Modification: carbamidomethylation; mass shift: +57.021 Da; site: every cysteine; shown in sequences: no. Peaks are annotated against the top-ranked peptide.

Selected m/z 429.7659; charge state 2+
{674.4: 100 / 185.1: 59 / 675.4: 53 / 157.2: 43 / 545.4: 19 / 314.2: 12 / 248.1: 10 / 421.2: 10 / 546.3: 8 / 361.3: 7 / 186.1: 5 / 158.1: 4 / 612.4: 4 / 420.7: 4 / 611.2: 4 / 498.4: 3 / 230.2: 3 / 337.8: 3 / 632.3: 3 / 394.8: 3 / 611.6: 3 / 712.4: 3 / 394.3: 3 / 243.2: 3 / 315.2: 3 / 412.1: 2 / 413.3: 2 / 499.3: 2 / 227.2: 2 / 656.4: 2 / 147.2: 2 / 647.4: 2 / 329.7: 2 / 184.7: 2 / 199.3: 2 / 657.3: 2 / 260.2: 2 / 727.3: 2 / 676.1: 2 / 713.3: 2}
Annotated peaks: y1 at 147.2, a2 at 157.2, b2 at 185.1, y2-H2O at 230.2, y2 at 248.1, b3 at 314.2, y6++ at 337.8, y3 at 361.3, y7++ at 394.3, prec-H2O++ at 420.7, b5 at 498.4, y5 at 545.4, y5 isotope at 546.3, y6-H2O at 656.4, y6 at 674.4, y6 isotope at 675.4, b7 at 712.4, b7 isotope at 713.3
Proposed peptide: ALELAITK, probability 0.99
Formula: C39H71N9O12; Cleavages seen: 6 of 7; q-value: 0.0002; Protein match: PH domain-containing protein (AB1Y20_016544, A0AB34IDU8); Organism: Prymnesium parvum; Observed mass: 857.517 Da; Stretches of unproven order: L4-A5

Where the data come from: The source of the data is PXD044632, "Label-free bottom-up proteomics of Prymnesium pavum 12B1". Species: Prymnesium parvum. The sample: strain: 12B1; material: lyophilized cell pellet; extract: tryptic peptides (urea/SDS lysate). The protease used was trypsin. Fragmentation was carried out by CID, with Orbitrap Fusion as the instrument. Fragments were measured at unit resolution, so match them within 0.5 m/z.